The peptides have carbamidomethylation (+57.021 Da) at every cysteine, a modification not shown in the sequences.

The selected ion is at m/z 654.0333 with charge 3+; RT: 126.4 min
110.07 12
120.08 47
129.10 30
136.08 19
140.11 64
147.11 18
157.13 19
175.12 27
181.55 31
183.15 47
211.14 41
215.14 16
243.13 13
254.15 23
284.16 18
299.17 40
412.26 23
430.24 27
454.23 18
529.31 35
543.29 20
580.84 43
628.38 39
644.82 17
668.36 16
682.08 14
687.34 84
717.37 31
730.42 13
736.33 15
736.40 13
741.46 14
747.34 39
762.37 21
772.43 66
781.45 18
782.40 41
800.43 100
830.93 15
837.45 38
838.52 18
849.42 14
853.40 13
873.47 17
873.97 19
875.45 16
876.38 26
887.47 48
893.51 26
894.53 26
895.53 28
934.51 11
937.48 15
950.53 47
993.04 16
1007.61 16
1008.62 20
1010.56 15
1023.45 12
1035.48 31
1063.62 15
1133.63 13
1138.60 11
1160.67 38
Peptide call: RTAVDSGIPLLTNFQVTK, 90%
PTMs: none
Chemical formula: C87H146N24O27
Error: -0.4 ppm
Backbone bonds with an ion: 8 of 17
From protein: Carbamoyl-phosphate synthase [ammonia], mitochondrial (CPS1, P31327)
Protein positions: 1454-1471
Organism: Homo sapiens
Order not shown by the fragments: R1-D5, S6-G7, N13-T17
Fragment assignments: 120.08 [immonium F], 129.10 [y1-H2O+], 147.11 [y1+], 543.29 [b5+], 580.84 [y10++], 628.38 [y11-H2O++], 687.34 [b7+], 736.40 [y6+], 772.43 [a8+], 800.43 [b8+], 837.45 [y7+], 950.53 [y8+], 1010.56 [b10+], 1063.62 [y9+], 1160.67 [y10+]

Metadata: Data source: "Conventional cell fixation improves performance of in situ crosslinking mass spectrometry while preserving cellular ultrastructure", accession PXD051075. Species listed for the study: Escherichia coli and Homo sapiens. Conditions of this sample: strain: A549; material: cells; treatment: 4% formaldehyde fixation; dose: 1 mM labeling reagent; time: 30 min labeling; medium: Ham's F-12K with 10% FBS. The protein sample was treated with trypsin for digestion. Instrument: Orbitrap Eclipse; fragmentation: HCD.